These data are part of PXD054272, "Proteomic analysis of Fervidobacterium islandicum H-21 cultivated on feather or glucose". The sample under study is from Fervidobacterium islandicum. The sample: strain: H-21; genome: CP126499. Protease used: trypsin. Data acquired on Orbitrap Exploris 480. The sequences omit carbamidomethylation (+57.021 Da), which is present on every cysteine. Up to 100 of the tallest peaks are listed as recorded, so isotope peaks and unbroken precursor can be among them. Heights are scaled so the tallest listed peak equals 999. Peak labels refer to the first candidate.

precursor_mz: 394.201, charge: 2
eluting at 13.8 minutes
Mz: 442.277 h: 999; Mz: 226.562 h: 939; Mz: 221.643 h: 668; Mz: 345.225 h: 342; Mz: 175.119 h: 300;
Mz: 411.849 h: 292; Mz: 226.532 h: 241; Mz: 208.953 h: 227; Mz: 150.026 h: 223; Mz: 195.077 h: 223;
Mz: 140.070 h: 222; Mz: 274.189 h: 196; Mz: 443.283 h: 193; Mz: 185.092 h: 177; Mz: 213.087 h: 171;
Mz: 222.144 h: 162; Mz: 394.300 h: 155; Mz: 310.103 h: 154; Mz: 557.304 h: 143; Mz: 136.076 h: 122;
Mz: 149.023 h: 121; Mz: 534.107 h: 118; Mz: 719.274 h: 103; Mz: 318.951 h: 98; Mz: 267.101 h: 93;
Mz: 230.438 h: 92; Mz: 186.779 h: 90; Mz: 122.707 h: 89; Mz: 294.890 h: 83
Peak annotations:
175.119,y1 +R
274.189,y2 +V
345.225,y3 +A
442.277,y4 +P
221.643,y4²⁺
557.304,y5 +D
213.087,b2-H2O
222.144,y4²⁺ isotope
443.283,y4 isotope
Likeliest peptide: ETDPAVR - 99%
Modified residues: none
Formula: C32H54N10O13
Calculated monoisotopic mass: 786.3872 Da
Share of listed intensity explained: 45%
Protein match: ABC transporter substrate-binding protein (NA23_03665, A0AAI8CK95)
Position in protein: 556-562
Termini: one end was not made by the enzyme